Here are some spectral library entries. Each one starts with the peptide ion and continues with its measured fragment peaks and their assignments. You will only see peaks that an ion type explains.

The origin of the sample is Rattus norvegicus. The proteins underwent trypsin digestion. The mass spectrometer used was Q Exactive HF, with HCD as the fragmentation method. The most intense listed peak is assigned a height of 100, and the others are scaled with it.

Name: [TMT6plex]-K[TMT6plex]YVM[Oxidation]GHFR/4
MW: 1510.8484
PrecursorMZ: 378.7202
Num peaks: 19
110.072 100 H immonium
112.087 8 R-NH3 immonium
120.081 14 F immonium
136.076 17 Y immonium
158.093 8 y(1)-NH3
175.119 41 y(1)
230.128 17 y(3)^2
230.170 25 tag ion
258.640 4 y(4)^2
294.219 12 b(1)^2
305.163 5 y(2)-NH3
322.188 45 y(2)
362.720 53 prec-CH4SO^4
362.971 36 prec-CH4SO^4 M+1
375.750 38 b(2)^2
425.286 28 b(3)^2
459.246 12 y(3)
516.268 19 y(4)
599.309 13 y(5)-CH4SO
Match probability: 99%

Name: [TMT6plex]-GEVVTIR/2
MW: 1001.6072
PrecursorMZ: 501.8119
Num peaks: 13
112.087 9 R-NH3 immonium
158.093 15 y(1)-NH3
175.119 72 y(1)
230.171 100 tag ion
271.176 10 y(2)-NH3
287.192 23 b(1)
389.255 5 y(3)
416.238 15 b(2)
515.304 9 b(3)
587.383 5 y(5)
614.376 13 b(4)
697.409 8 b(5)-H2O
828.504 7 b(6)
Match probability: 90%

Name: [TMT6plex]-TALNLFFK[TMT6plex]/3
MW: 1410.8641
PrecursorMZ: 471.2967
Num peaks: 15
120.081 100 F immonium
230.171 14 tag ion
331.218 3 b(1)
374.259 1 a(2)
376.276 51 y(1)
402.255 22 b(2)
487.348 3 a(3)
515.341 22 b(3)
523.345 83 y(2)
629.384 80 b(4)
670.414 24 y(3)
714.472 8 a(5)
742.468 26 b(5)
783.495 2 y(4)
889.534 2 b(6)
Match probability: 99%

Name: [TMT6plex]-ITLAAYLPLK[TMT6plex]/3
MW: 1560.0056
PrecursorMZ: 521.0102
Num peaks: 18
136.076 80 Y immonium
183.150 15 internal LP-CO
211.145 8 internal LP
230.171 15 tag ion
293.710 27 y(3)^2
306.146 13 internal AAY
315.260 2 a(1)
343.255 6 b(1)
376.276 56 y(1)
489.361 27 y(2)
557.388 9 b(3)
586.414 100 y(3)
628.425 29 b(4)
671.468 3 a(5)
699.463 85 b(5)
834.529 9 a(6)
862.523 41 b(6)
975.609 5 b(7)
Match probability: 99%

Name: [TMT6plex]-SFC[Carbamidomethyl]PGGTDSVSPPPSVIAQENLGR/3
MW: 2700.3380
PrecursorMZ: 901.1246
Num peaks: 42
157.097 14 internal SP-CO
167.118 6 internal PP-CO
175.119 5 y(1)
185.092 12 internal SP
187.108 5 internal SV
195.113 10 internal PP
230.170 9 tag ion
232.141 5 y(2)
282.145 4 internal SPP
284.160 5 internal VSP
381.214 4 internal VSPP
428.179 13 internal PGGTD
459.270 6 y(4)
464.271 8 b(2)
478.266 4 internal PPPSV
588.309 5 y(5)
592.326 13 y(11)^2
596.303 8 a(3)
624.303 71 b(3)
640.854 100 y(12)^2
689.380 98 y(13)^2
716.370 9 y(6)
732.895 7 y(14)^2
778.378 16 b(5)
787.408 24 y(7)
835.400 17 b(6)
936.446 12 b(7)
999.561 7 y(9)
1051.472 23 b(8)
1086.601 8 y(10)
1120.499 18 b(9)-H2O
1138.506 24 b(9)
1183.646 42 y(11)
1209.578 9 a(10)
1219.561 6 b(10)-H2O
1237.574 25 b(10)
1280.698 51 y(12)
1296.613 8 a(11)
1306.597 22 b(11)-H2O
1324.608 47 b(11)
1377.752 58 y(13)
1464.786 29 y(14)
Match probability: 99%